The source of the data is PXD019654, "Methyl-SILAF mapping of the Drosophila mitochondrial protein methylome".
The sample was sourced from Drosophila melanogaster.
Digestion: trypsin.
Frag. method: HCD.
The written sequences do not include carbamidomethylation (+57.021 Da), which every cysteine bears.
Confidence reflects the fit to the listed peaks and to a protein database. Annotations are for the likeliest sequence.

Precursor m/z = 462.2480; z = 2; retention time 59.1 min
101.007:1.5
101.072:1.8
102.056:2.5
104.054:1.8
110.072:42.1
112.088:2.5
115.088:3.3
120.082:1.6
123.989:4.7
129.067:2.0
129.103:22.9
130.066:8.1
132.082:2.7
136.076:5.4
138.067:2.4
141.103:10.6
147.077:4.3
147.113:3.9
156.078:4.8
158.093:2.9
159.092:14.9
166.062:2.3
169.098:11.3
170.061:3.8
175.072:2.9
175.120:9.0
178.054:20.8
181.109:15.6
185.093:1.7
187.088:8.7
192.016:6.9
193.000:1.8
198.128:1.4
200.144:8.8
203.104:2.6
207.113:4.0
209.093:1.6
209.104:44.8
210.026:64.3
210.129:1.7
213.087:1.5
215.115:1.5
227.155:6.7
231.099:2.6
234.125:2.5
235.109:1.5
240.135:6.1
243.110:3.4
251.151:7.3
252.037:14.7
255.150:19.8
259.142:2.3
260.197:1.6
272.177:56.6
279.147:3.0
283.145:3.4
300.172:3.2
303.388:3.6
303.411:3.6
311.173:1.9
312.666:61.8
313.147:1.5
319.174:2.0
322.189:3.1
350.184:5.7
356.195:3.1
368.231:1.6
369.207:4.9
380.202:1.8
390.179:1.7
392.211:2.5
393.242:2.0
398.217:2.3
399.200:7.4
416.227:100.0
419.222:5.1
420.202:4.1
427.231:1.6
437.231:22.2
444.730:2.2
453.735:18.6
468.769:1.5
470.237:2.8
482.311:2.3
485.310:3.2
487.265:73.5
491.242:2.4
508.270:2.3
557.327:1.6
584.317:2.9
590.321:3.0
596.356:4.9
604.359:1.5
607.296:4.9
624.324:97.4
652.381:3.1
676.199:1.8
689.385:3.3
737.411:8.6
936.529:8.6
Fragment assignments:
175.120 → y1 +R
319.174 → y3 +SG
416.227 → y4 +P
487.265 → y5 +A
624.324 → y6 +H
312.666 → y6++
737.411 → y7 +I
369.207 → y7++
300.172 → b2 +WI
437.231 → b3 +H
508.270 → b4 +A
158.093 → y1-NH3
215.115 → y2-NH3
398.217 → y4-H2O
399.200 → y4-NH3
470.237 → y5-NH3
607.296 → y6-NH3
419.222 → b3-H2O
272.177 → a2
453.735 → precursor-NH3++
141.103 → int. AP-CO
169.098 → int. AP
181.109 → int. HA-CO
185.093 → int. PS
209.104 → int. HA
251.151 → int. IH
322.189 → int. IHA
110.072 → imm. H
112.088 → imm. R-NH3
159.092 → imm. W
Match: WIHAPSGR (99%)
Molecular formula: C42H62N14O10
Error: +4.4 ppm
Species: Drosophila melanogaster